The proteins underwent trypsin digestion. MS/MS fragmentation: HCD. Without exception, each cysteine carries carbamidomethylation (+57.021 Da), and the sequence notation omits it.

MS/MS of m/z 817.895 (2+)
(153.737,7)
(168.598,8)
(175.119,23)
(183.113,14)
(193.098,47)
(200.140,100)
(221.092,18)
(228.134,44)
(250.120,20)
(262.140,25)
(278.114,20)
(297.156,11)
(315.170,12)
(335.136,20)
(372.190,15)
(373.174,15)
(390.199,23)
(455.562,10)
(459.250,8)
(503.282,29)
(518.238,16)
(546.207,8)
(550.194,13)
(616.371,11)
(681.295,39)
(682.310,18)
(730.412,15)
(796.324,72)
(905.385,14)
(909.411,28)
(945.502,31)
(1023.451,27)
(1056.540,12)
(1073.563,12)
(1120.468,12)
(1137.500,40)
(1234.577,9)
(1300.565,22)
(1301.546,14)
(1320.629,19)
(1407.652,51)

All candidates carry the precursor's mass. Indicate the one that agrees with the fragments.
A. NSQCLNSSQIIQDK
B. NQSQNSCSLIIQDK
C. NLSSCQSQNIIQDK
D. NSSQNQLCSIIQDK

The answer is NLSSCQSQNIIQDK, option C. b and y ion matches: 4 for A, 4 for B, 12 for C and 4 for D.

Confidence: confident, 99%
Labelled peaks: 200.140 -> a2, 228.134 -> b2, 262.140 -> y2, 297.156 -> b3-18, 315.170 -> b3, 372.190 -> y3-18, 373.174 -> y3-17, 390.199 -> y3, 503.282 -> y4, 616.371 -> y5, 730.412 -> y6, 905.385 -> b8, 945.502 -> y8, 1056.540 -> y9-17, 1073.563 -> y9, 1320.629 -> y11, 1407.652 -> y12
Likely also present: GYNYNNIDYNNDR/2 at m/z 817.85, with 175.119 -> y1, 221.092 -> b2, 335.136 -> b3, 681.295 -> y5, 796.324 -> y6, 909.411 -> y7, 1023.451 -> y8, 1137.500 -> y9, 1300.565 -> y10